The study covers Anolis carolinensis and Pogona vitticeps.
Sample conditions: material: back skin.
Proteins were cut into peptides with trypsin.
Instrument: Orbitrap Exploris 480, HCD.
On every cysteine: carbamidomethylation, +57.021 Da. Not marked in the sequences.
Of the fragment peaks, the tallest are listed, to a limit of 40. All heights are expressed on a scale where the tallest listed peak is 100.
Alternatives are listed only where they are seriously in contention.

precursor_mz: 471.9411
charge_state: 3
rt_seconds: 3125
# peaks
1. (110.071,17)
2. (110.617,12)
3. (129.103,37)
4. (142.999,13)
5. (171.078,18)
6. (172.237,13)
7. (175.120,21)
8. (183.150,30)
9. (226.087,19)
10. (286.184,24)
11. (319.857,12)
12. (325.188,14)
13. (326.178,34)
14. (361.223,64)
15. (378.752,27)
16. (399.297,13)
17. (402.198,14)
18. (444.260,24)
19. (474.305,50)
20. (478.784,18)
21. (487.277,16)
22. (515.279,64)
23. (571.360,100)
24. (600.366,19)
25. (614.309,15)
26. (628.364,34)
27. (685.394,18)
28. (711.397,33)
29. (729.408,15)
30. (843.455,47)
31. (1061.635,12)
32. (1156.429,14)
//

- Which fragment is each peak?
  571.360 is y5 | 361.223 is y3 | 515.279 is b4 | 474.305 is y4 | 843.455 is b7 | 628.364 is b5 | 711.397 is b6-H2O | 286.184 is y5(2+) | 175.120 is y1 | 600.366 is a5 | 729.408 is b6 | 402.198 is b3 | 325.188 is internal NPI

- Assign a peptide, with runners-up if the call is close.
    NRMIITNPIVSR: 99%

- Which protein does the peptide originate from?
  LIM and cysteine rich domains 1 (lmcd1, H9G9F8, Anolis carolinensis), residues 92 to 103; the same sequence is also encoded elsewhere (other genes: 1).